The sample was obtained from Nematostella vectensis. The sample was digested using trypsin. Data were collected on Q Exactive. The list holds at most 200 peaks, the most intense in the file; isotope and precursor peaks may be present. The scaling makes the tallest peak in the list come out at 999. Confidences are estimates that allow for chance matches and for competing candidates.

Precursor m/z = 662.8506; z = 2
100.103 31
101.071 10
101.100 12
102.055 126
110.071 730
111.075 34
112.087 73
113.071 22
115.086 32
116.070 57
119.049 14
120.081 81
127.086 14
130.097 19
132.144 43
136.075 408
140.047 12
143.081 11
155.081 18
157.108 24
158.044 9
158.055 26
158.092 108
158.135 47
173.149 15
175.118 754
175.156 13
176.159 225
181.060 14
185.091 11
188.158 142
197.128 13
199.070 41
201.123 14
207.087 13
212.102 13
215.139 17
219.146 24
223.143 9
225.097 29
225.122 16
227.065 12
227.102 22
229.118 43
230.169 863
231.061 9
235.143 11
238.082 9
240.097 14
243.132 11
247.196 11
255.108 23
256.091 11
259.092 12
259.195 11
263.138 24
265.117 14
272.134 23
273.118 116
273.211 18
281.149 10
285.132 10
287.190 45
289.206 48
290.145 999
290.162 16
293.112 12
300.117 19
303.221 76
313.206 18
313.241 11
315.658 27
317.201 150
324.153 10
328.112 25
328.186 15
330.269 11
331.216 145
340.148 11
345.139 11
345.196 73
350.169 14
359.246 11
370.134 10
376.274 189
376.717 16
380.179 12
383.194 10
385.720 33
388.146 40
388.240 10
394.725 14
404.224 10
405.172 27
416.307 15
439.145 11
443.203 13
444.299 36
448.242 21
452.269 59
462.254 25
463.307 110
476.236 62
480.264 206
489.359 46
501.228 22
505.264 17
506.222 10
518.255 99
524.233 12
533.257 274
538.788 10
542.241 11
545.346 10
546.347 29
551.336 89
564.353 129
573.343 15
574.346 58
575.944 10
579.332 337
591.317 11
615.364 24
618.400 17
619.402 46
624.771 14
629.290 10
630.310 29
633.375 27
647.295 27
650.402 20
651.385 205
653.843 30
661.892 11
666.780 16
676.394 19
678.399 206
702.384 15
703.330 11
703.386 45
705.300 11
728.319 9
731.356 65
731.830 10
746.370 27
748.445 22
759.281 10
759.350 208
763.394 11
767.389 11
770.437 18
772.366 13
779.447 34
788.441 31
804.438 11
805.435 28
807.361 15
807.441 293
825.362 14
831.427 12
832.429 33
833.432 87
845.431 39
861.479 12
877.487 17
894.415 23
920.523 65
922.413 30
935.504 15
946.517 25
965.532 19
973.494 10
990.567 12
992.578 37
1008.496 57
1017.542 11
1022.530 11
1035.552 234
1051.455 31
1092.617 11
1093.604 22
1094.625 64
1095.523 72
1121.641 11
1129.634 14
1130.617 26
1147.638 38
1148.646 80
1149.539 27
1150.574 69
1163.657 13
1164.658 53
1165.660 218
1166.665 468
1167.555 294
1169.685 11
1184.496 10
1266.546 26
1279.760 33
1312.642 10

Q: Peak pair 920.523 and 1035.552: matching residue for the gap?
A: Measured gap 115.029 versus residue mass 115.027: a match to aspartate (D).

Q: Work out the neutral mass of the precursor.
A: 1323.687 Da, from (m/z − 1.00728) × 2.

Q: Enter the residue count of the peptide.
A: Peptide length = 9 residues.

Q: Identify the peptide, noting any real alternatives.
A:
1. [+229.1629]-SYVVELDDR (99%)

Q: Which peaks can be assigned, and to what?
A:
* 102.055 = imm E
* 112.087 = imm R-NH3
* 136.075 = imm Y
* 157.108 = y1-H2O
* 158.092 = y1-NH3
* 175.118 = y1
* 201.123 = int. VE-CO
* 215.139 = int. EL-CO
* 225.122 = int. EL-H2O
* 229.118 = int. VE
* 230.169 = intact tag
* 231.061 = int. DD
* 235.143 = int. YV-CO
* 243.132 = int. EL
* 263.138 = int. YV
* 272.134 = y2-H2O
* 273.118 = y2-NH3
* 289.206 = a1
* 290.145 = y2
* 317.201 = b1
* 324.153 = y5^2+
* 328.186 = int. VVE
* 388.146 = y3-NH3
* 405.172 = y3
* 452.269 = a2
* 462.254 = b2-H2O
* 480.264 = b2
* 501.228 = y4-NH3
* 518.255 = y4
* 551.336 = a3
* 579.332 = b3
* 629.290 = y5-H2O
* 647.295 = y5
* 650.402 = a4
* 653.843 = precursor-H2O^2+
* 678.399 = b4
* 746.370 = y6
* 779.447 = a5
* 807.441 = b5
* 845.431 = y7
* 920.523 = b6
* 1008.496 = y8
* 1017.542 = b7-H2O
* 1035.552 = b7
* 1150.574 = b8

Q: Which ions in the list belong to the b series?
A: b1, b2, b3, b4, b5, b6, b7 and b8.

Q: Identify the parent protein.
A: Thioredoxin domain-containing protein (NEMVEDRAFT_v1g242699, A7S406), residues 25 to 33.

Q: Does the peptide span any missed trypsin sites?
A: It has none.

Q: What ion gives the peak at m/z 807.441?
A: The peak at m/z 807.441 is the ion b5, which here means the first 5 residues (SYVVE), charge 1+.